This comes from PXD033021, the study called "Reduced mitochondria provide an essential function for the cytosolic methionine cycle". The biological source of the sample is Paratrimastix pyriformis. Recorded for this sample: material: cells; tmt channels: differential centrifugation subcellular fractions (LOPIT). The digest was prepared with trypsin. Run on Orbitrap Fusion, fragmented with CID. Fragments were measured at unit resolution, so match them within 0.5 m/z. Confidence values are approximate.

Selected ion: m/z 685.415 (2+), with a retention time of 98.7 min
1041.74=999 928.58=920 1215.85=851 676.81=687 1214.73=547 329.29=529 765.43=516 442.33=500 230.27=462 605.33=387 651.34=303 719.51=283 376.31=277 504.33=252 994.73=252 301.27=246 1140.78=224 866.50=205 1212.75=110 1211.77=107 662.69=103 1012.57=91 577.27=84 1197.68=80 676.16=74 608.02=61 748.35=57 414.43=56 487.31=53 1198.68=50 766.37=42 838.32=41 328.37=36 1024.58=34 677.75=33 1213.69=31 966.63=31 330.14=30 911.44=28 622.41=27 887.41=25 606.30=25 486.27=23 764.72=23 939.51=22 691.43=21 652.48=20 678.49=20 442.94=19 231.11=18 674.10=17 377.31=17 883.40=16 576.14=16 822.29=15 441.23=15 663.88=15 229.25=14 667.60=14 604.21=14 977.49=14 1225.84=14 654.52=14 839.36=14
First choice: (tmt)-VLYNFQK(tmt)
Probability correct: 99%
Elemental formula: C60[13C]8H106N12[15N]2O15
Calculated monoisotopic mass: 1368.8171 Da
Intensity explained: 68%
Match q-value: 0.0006
From protein: Nucleolar GTP-binding protein 1 (PAPYR_7675, A0ABQ8UF03)
Observed mass: 1368.815 Da
Order not fixed by the main ion series: none
Peak identities:
y1 376.31
y2 504.33
y3 651.34
y4 765.43
y5 928.58
y6 1041.74
b1 329.29
b2 442.33
b3 605.33
b4 719.51
b5 866.50
b6 994.73
y2-H2O 486.27
y2-NH3 487.31
y4-NH3 748.35
y5-NH3 911.44
y6-NH3 1024.58
a1 301.27
a2 414.43
a3 577.27
a4 691.43
a6 966.63
parent-H2O^2 676.81
y1 M+1 377.31
b3 M+1 606.30
y3 M+1 652.48
y4 M+1 766.37